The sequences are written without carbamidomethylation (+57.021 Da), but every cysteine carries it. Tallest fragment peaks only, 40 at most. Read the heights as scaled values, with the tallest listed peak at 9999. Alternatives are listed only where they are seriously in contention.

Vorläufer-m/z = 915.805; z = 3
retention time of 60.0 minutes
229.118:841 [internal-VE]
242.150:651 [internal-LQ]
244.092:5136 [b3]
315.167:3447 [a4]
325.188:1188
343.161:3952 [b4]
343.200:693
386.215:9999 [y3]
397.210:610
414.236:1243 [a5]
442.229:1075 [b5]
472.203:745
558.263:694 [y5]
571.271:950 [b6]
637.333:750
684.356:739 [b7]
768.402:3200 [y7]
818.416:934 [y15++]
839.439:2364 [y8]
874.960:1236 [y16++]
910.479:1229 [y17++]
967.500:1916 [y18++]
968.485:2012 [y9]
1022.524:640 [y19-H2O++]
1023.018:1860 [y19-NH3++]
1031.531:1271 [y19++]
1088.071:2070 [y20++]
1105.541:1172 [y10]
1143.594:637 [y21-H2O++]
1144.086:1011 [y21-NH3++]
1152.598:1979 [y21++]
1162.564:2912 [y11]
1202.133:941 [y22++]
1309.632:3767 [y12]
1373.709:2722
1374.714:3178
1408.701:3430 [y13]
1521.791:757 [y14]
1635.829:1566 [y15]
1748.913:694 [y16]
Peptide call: GADVVELQNALNIVFGHEAPIGDPNR (prob. 99%)
Modifications: none | Elemental formula: C120H189N35O39 | Explained intensity: 87% | Cleavages seen: 19 of 25 | Source protein: N-acetylmuramoyl-L-alanine amidase domain-containing protein (FRAAL6784, Q0RAY3) | Species: Frankia alni | Stretches of unproven order: G1-D3, P20-I21, G22-D23, P24-R26

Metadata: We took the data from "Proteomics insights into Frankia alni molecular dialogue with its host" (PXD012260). Sample organism: Frankia alni ACN14a. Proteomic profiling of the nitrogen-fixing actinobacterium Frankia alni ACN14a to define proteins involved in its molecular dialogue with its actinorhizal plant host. Sample details: strain: ACN14a. Digestion protease: trypsin. Which instrument? Q Exactive.